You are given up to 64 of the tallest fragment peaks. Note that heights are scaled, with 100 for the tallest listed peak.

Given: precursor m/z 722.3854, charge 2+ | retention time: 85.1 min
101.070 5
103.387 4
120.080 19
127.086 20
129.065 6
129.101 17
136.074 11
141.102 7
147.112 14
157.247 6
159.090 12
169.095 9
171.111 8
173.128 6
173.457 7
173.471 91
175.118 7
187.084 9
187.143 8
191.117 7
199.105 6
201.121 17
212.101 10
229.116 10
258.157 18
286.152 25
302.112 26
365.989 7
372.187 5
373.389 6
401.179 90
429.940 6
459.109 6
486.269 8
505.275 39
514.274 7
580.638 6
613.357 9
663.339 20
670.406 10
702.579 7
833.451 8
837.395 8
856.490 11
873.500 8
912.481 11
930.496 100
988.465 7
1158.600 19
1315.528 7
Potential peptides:
1. VWDLPGIGTPNFK (almost certain, 99%)
PTMs: none | Chemical formula: C69H102N16O18 | Calculated mass: 1442.7558 Da | Error: +0.3 ppm | Bond coverage: 7 of 12 | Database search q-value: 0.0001 | Measured neutral mass: 1442.756 Da
Labelled peaks: 930.496 [y9], 401.179 [b3], 505.275 [y4], 302.112 [int WD], 286.152 [b2], 663.339 [y6], 120.080 [F immonium], 1158.600 [y11], 258.157 [a2], 201.121 [int DL-CO], 129.101 [y1-H2O], 147.112 [y1], 159.090 [W immonium], 912.481 [y9-H2O], 212.101 [int PN], 229.116 [int DL], 833.451 [y8], 171.111 [int GI], 199.105 [int TP]

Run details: The sample was sourced from Labeo rohita. Digestion protease: trypsin. The instrument in this experiment was Orbitrap Fusion; ions were fragmented by HCD.